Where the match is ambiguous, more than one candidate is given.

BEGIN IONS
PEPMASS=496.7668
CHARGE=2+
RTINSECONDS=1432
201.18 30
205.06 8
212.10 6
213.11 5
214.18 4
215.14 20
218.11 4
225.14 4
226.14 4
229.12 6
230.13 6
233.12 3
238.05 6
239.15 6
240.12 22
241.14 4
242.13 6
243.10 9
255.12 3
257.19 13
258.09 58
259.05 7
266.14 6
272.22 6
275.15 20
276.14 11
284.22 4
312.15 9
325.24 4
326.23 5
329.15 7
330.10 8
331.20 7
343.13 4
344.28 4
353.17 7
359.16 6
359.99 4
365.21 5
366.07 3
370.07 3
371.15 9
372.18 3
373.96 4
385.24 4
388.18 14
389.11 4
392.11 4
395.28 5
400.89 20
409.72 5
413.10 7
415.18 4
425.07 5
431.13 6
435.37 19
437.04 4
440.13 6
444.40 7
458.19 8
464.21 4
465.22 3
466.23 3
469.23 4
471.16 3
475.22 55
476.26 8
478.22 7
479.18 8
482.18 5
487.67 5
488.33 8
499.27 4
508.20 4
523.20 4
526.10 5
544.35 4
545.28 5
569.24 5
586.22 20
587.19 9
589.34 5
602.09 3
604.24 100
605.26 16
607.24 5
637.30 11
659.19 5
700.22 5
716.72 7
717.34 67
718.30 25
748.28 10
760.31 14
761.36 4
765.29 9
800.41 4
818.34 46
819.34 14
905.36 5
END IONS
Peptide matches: {"SSTLESLQK": 0.99}
Modified residues: none
Chemical formula: C41H73N11O17
Theoretical neutral mass: 991.5186 Da
Explained intensity: 47%
Backbone bonds with an ion: 7 of 8
Source protein: DNA polymerase/3'-5' exonuclease PolX (polX, P94544)
Protein's organism: Bacillus subtilis
Neutral mass: 991.519 Da
Order not shown by the fragments: Q8-K9
Explained peaks:
257.19,y2-H2O
258.09,b3-H2O
275.15,y2
371.15,b4-H2O or y3-NH3
388.18,y3
458.19,y4-NH3
475.22,y4
476.26,y4 M+1
586.22,y5-H2O
604.24,y5
605.26,b6
717.34,y6
718.30,b7
800.41,y7-H2O
818.34,y7
819.34,y7 M+1
905.36,y8

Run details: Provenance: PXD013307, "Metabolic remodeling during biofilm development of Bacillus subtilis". Sample origin: Bacillus subtilis subsp. subtilis NCIB 3610 = ATCC 6051 = DSM 10. Experimental condition: strain: NCIB 3610; material: pellicle biofilm cells; time: 32 h. The peptides come from proteins digested with trypsin. The spectra were recorded with HCD fragmentation. Fragment tolerance: 0.5 m/z.